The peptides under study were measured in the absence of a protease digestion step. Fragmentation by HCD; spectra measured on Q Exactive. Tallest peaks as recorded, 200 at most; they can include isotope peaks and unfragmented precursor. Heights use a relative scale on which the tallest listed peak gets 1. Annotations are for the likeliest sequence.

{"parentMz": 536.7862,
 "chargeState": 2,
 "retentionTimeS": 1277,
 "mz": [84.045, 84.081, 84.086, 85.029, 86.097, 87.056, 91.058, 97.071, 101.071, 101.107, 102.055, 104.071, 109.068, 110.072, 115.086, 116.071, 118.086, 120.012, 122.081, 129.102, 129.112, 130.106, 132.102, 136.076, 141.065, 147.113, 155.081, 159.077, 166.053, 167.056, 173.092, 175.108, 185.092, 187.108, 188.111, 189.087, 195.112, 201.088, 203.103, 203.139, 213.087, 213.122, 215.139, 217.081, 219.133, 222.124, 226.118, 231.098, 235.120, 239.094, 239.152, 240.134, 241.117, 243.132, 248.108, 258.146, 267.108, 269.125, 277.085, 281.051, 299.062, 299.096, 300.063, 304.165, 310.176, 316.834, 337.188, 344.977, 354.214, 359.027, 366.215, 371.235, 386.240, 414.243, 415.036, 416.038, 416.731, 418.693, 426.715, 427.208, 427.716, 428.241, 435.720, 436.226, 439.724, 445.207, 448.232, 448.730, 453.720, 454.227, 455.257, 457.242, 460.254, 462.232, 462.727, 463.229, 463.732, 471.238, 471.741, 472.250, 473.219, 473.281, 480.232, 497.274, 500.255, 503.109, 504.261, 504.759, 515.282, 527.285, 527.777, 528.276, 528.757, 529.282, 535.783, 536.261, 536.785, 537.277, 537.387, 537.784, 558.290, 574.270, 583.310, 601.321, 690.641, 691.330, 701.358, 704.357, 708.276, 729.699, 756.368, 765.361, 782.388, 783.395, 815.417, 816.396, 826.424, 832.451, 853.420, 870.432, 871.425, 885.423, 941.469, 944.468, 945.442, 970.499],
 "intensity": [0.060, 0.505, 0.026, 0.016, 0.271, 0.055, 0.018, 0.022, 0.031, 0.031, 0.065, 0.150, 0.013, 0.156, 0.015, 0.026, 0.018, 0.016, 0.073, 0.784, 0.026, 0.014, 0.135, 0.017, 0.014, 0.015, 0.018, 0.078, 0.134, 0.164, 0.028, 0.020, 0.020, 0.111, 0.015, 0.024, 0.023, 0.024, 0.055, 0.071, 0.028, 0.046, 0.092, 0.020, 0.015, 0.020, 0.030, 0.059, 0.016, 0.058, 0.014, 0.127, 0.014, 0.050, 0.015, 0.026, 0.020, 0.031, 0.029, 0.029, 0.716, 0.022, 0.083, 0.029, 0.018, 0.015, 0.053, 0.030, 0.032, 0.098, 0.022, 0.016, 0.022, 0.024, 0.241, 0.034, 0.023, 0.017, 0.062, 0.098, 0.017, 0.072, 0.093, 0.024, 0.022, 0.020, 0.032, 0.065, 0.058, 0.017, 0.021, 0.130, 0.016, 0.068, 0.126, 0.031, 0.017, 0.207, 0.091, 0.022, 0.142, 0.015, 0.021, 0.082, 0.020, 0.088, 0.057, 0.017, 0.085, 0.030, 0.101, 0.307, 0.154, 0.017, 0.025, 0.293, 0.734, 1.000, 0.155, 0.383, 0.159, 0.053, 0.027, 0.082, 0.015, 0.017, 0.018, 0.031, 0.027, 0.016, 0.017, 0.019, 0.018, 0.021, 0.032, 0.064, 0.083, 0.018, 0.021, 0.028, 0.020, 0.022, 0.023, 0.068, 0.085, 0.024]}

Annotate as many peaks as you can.
- 132.102: y1
- 203.139: y2
- 558.290: y6
- 944.468: y9
- 258.146: b2
- 386.240: b3
- 515.282: b4
- 783.395: b7
- 870.432: b8
- 435.720: b8^2
- 941.469: b9
- 471.238: b9^2
- 240.134: b2-18
- 241.117: b2-17
- 497.274: b4-18
- 426.715: b8-18^2
- 427.208: b8-17^2
- 462.232: b9-18^2
- 462.727: b9-17^2
- 101.107: a1
- 527.777: precursor-18^2
- 528.276: precursor-17^2
- 536.785: precursor^2
- 269.125: internal PGN
- 84.045: immonium E-18
- 84.081: immonium K-17
- 86.097: immonium L/I
- 87.056: immonium N
- 102.055: immonium E
- 436.226: b8^2 M+1
- 463.229: b9-17^2 M+1
- 463.732: b9-17^2 M+2
- 471.741: b9^2 M+1

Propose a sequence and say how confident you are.
KEKEPGNSAL
Match confidence: high, 99%

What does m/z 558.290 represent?
m/z 558.290, ion y6, the last 6 residues (PGNSAL), charge 1+.

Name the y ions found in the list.
y1, y2, y6 and y9.

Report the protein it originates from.
Ninein (NIN, Q8N4C6), residues 1621 to 1630.

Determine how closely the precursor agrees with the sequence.
Taking 536.7853 as the calculated m/z, the error equals +1.7 ppm.